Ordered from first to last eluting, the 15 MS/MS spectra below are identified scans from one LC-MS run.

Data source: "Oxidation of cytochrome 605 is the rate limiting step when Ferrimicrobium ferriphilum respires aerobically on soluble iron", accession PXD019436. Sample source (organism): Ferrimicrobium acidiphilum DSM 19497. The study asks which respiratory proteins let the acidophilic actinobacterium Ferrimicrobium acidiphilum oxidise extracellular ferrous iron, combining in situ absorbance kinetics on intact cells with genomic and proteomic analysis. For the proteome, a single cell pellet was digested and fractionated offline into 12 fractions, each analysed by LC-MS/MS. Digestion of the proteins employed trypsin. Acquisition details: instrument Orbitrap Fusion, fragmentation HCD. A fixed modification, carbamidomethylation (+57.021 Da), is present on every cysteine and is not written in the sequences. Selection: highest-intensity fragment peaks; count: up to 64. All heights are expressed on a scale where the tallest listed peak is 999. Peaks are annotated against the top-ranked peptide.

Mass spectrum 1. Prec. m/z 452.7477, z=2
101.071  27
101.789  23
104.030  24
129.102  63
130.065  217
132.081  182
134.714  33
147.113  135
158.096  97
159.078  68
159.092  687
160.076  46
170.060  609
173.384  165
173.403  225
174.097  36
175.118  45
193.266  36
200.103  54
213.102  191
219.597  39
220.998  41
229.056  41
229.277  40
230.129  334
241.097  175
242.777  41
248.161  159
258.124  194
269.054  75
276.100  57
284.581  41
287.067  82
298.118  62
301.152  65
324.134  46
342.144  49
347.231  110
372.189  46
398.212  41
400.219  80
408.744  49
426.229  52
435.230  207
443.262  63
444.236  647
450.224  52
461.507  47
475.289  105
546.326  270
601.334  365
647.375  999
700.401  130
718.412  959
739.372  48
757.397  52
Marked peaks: 647.375 (y6); 718.412 (y7); 159.092 (Imm-W); 444.236 (p-17(2+)); 230.129 (a2); 546.326 (y5); 258.124 (b2); 248.161 (y2); 147.113 (y1); 700.401 (y7-18); 347.231 (y3); 475.289 (y4); 400.219 (internal TAQV); 301.152 (internal TAQ); 129.102 (y1-18); 200.103 (internal AQ); 372.189 (internal ATAQ); 101.071 (Imm-Q)
Hits: {"WATAQVTK": "high, 99%"}

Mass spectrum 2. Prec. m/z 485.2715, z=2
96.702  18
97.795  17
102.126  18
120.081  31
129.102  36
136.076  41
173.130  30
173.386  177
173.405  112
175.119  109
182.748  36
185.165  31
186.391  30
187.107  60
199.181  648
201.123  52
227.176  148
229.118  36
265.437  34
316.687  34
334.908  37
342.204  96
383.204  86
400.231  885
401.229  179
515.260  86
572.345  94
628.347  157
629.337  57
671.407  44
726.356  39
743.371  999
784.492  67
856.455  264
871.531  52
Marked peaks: 743.371 (y6); 400.231 (y3); 199.181 (a2); 856.455 (y7); 628.347 (y5); 227.176 (b2); 175.119 (y1); 342.204 (b3); 383.204 (y3-17); 515.260 (y4); 201.123 (internal ID-28); 229.118 (internal ID)
Hits: {"IIDLDPQR": "high, 99%"}

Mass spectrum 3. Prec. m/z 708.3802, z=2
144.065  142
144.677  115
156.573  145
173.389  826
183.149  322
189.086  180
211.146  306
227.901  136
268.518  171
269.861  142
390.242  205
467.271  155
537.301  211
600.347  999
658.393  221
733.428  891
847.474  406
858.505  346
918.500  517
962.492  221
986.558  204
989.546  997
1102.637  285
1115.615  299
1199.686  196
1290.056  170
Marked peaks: 600.347 (y12(2+)); 989.546 (y10); 733.428 (y7); 918.500 (y9); 847.474 (y8); 183.149 (internal PL-28); 211.146 (internal PL); 1102.637 (y11); 537.301 (y5); 390.242 (y4); 1199.686 (y12); 189.086 (a2)
Hits: {"DTPLAANPVFTAAK": "high, 99%"}

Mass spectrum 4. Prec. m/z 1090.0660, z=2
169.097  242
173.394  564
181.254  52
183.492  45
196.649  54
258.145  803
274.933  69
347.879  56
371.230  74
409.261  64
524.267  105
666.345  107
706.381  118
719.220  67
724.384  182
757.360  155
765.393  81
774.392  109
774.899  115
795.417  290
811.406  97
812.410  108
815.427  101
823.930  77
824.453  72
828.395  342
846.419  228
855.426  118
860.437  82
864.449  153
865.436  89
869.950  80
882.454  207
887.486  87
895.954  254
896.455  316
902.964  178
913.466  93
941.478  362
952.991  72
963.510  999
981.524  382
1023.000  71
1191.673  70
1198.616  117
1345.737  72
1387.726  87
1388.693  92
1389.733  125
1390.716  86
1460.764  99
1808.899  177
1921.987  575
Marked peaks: 963.510 (b10-18); 258.145 (y3); 1921.987 (b19); 981.524 (b10); 896.455 (b18-18(2+) M+1); 795.417 (b8); 895.954 (b18-18(2+)); 169.097 (internal PA); 882.454 (b9); 724.384 (b7); 1808.899 (b18); 864.449 (b9-18); 706.381 (b7-18); 1198.616 (y12); 524.267 (b5); 1460.764 (b15-18); 860.437 (b17-18(2+)); 371.230 (y4); 1191.673 (b12)
Hits: {"LAHAMTVASVPLTEGCVAIPAA": "fairly high, 90%"}

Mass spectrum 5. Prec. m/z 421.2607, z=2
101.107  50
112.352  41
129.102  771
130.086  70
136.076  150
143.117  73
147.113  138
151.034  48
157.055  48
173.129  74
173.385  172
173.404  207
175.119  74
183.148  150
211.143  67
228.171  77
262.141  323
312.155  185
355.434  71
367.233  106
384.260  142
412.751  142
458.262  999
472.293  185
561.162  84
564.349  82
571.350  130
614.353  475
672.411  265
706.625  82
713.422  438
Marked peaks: 458.262 (y4); 129.102 (y1-18); 614.353 (y6); 713.422 (y7); 262.141 (y2); 312.155 (internal PVD); 384.260 (b4); 412.751 (p-17(2+)); 147.113 (y1); 367.233 (b4-17); 228.171 (b2); 130.086 (y1-17); 211.143 (b2-17); 101.107 (a1)
Hits: {"KVGVPVDK": "high, 99%"}

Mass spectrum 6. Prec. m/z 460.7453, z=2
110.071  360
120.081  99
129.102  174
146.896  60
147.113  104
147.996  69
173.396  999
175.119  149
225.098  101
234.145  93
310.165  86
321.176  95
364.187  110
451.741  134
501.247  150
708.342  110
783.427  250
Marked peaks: 110.071 (Imm-H); 783.427 (y7); 129.102 (y1-18); 501.247 (b4); 451.741 (p-18(2+)); 364.187 (internal SYL); 147.113 (y1); 225.098 (b2); 321.176 (y3); 234.145 (y2)
Hits: {"HSYLVSSK": "high, 99%"}

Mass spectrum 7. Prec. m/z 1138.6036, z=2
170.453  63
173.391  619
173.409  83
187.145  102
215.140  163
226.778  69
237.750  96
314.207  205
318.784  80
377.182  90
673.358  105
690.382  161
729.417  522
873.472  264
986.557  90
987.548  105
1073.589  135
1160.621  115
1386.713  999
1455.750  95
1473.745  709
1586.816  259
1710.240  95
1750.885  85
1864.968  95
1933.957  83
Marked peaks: 1386.713 (y14); 1473.745 (y15); 729.417 (y7); 873.472 (y9); 1586.816 (y16); 314.207 (b3); 215.140 (b2); 690.382 (b6); 1073.589 (y11); 1160.621 (y12); 987.548 (b9); 673.358 (b6-17); 187.145 (a2); 1455.750 (y15-18); 986.557 (y10); 377.182 (internal VNY)
Hits: {"TLVVNYLSPESSLGSPGLDSLK": "high, 99%"}

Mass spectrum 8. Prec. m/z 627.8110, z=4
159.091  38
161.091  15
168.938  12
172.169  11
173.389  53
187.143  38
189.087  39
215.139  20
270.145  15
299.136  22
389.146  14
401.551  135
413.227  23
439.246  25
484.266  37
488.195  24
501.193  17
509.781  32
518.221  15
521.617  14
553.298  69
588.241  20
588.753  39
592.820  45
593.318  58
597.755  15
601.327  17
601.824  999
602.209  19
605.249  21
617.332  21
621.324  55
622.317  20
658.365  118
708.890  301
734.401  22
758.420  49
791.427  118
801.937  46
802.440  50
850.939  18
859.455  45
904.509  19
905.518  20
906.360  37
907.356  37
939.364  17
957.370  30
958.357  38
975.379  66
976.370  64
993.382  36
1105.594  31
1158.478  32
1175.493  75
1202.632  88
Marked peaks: 601.824 (y11(2+)); 708.890 (y13(2+)); 401.551 (y11(3+)); 791.427 (y7); 658.365 (y12(2+)); 1202.632 (y11); 1175.493 (b12-18); 553.298 (y10(2+)); 975.379 (b10-18); 976.370 (b10-17); 593.318 (y11-17(2+)); 621.324 (y5); 802.440 (y15(2+) M+1); 758.420 (y14(2+)); 801.937 (y15(2+)); 592.820 (y11-18(2+)); 859.455 (y16(2+)); 189.087 (b2); 187.143 (internal TL-28); 159.091 (Imm-W); 907.356 (b9 M+1); 484.266 (y4); 906.360 (b9); 993.382 (b10); 509.781 (y9(2+)); 1105.594 (y10); 439.246 (y12(3+)); 413.227 (y3); 734.401 (y6); 299.136 (internal PSN); 605.249 (b7); 905.518 (y8 M+1); 215.139 (internal TL); 904.509 (y8); 850.939 (y16-17(2+)); 501.193 (b6-17); 518.221 (b6); 161.091 (a2); 389.146 (internal SWD)
Hits: {"STNGGTSWDSVTLPSNLGLHAHTR": "high, 99%"}

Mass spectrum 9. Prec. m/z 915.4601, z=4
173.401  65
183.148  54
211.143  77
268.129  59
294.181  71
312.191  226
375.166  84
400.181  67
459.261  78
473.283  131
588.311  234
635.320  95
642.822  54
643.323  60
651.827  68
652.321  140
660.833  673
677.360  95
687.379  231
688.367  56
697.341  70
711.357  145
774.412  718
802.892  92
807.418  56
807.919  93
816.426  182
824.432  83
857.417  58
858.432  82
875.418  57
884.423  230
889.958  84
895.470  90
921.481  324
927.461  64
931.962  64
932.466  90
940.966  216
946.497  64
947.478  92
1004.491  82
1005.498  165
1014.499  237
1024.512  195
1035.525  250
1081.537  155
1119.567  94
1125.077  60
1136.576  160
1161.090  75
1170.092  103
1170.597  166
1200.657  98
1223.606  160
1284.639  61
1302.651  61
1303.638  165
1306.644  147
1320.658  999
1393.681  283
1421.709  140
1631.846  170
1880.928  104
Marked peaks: 1320.658 (y12); 774.412 (y7); 660.833 (y12(2+)); 921.481 (y8); 1393.681 (b15); 1035.525 (y9); 1014.499 (b20(2+)); 588.311 (y5); 687.379 (y6); 884.423 (b18(2+)); 312.191 (internal PLT); 940.966 (b19(2+)); 1024.512 (b10); 816.426 (y15(2+)); 1631.846 (y15); 1170.597 (b23(2+) M+1); 1005.498 (b20-18(2+)); 1303.638 (y12-17); 1223.606 (y11); 1136.576 (y10); 1081.537 (b11); 1306.644 (b14); 711.357 (y13(2+)); 652.321 (y12-17(2+)); 1421.709 (y13); 473.283 (y4); 1880.928 (b19); 1170.092 (b23(2+)); 677.360 (b7); 635.320 (internal PNYIF); 1119.567 (b22(2+)); 807.919 (y15-17(2+)); 802.892 (b17(2+)); 895.470 (b9); 932.466 (b19-18(2+) M+1); 889.958 (y16(2+)); 375.166 (internal PNY); 824.432 (b8); 459.261 (internal FPLT); 211.143 (b2-17); 1161.090 (b23-18(2+)); 294.181 (internal PLT-18); 697.341 (b15(2+)); 651.827 (y12-18(2+)); 400.181 (internal PSTN); 931.962 (b19-18(2+)); 946.497 (y17(2+)); 1302.651 (y12-18); 1125.077 (y20-17(2+)); 875.418 (b18-18(2+))
Hits: {"VKGGTAYFAEGPGASPNYIFPLTPSTNFSVDNLAR": "high, 99%"}

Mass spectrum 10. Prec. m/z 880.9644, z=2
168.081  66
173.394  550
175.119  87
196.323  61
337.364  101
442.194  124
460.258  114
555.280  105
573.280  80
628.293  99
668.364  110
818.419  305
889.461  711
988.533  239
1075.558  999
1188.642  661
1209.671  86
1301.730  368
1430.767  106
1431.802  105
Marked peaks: 1075.558 (y10); 889.461 (y8); 1188.642 (y11); 1301.730 (y12); 818.419 (y7); 988.533 (y9); 442.194 (b5-18); 460.258 (y4); 668.364 (b7-18); 1430.767 (y13); 555.280 (b6-18); 175.119 (y1); 573.280 (b6)
Hits: {"TASAELLSVANMLAVDR": "high, 99%"}

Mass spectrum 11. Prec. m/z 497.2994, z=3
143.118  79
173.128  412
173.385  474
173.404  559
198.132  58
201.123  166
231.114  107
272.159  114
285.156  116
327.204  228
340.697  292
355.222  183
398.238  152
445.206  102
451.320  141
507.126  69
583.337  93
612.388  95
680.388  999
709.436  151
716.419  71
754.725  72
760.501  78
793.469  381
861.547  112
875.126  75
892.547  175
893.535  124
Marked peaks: 680.388 (y6); 173.128 (a2); 793.469 (y7); 340.697 (y6(2+)); 327.204 (internal VNL); 892.547 (y8); 201.123 (b2); 398.238 (internal LAVN); 285.156 (internal AVN); 272.159 (b3); 583.337 (y5)
Hits: {"SLAVNLVIPGTHIR": "fairly high, 90%"}

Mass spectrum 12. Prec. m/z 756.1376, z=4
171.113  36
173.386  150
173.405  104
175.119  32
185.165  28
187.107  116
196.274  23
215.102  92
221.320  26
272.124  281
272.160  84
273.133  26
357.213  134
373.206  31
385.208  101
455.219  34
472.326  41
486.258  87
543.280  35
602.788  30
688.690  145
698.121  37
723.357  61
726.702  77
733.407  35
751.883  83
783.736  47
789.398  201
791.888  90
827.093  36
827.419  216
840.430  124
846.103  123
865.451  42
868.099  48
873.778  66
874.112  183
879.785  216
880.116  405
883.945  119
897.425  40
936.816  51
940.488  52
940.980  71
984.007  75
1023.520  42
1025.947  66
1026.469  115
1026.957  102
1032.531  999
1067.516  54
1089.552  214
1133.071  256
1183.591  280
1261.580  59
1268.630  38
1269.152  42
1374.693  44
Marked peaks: 1032.531 (y19(2+)); 880.116 (y25(3+) M+1); 272.124 (b3); 1183.591 (y22(2+)); 1133.071 (y21(2+)); 879.785 (y25(3+)); 1089.552 (y20(2+)); 789.398 (y22(3+)); 688.690 (y19(3+)); 357.213 (a4); 846.103 (y24(3+)); 883.945 (y16(2+)); 187.107 (a2); 385.208 (b4); 215.102 (b2); 791.888 (y14(2+)); 486.258 (b5); 272.160 (internal GIT); 751.883 (p-17(4+)); 726.702 (y20(3+)); 984.007 (y18(2+)); 723.357 (y13(2+)); 1261.580 (y11); 1067.516 (y9); 940.488 (y17(2+)); 865.451 (y7); 1023.520 (y19-18(2+)); 472.326 (y4); 1268.630 (y24(2+)); 171.113 (internal GI); 827.093 (y23(3+)); 543.280 (b6); 175.119 (y1); 373.206 (internal TGLT); 602.788 (y10(2+))
Hits: {"DVGITGLTSNPSILAHAIGHSDDYDLALR": "high, 99%"}

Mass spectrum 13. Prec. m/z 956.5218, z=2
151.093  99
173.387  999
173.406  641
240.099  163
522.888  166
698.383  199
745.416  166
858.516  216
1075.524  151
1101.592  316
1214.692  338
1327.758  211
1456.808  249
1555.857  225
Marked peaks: 1214.692 (y11); 1101.592 (y10); 1456.808 (y13); 1555.857 (y14); 858.516 (y8); 1327.758 (y12); 698.383 (b6); 745.416 (y7); 240.099 (b2-18)
Hits: {"EQVVELLNELSVALEAR": "fairly high, 90%"}

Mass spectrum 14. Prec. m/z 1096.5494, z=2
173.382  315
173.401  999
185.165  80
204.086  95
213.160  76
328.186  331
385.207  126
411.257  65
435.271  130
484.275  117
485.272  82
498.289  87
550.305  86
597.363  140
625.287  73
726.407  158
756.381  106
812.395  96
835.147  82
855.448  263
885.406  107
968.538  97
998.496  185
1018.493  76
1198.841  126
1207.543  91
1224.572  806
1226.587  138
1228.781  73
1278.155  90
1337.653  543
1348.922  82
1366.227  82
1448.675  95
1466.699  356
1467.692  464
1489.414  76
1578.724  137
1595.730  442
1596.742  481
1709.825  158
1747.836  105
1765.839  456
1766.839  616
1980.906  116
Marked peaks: 1224.572 (y9); 1766.839 (y14 M+1); 1337.653 (y10); 1596.742 (y12 M+1); 1467.692 (y11 M+1); 1765.839 (y14); 1595.730 (y12); 1466.699 (y11); 328.186 (b3); 855.448 (b8); 726.407 (b7); 597.363 (b6); 1578.724 (y12-17); 435.271 (y3); 385.207 (internal DVGL); 484.275 (b5); 1747.836 (y14-18); 968.538 (b9); 812.395 (y6); 1448.675 (y11-18); 1207.543 (y9-17); 550.305 (y4); 185.165 (a2); 213.160 (b2)
Hits: {"LVDVGLEELEPWFDDLFR": "high, 99%"}

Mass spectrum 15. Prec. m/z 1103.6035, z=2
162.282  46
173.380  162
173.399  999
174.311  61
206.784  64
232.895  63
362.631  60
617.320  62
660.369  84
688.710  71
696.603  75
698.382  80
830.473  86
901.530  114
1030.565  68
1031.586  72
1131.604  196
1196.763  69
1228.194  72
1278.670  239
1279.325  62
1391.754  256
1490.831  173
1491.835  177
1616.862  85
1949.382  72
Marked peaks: 1391.754 (y13); 1278.670 (y12); 1131.604 (y11); 1491.835 (y14 M+1); 1490.831 (y14); 830.473 (y8); 660.369 (y6); 698.382 (b7-18); 1030.565 (y10); 617.320 (b6)
Hits: {"TVLTSDVVLFTEAGLSAIVDR": "fairly high, 90%"}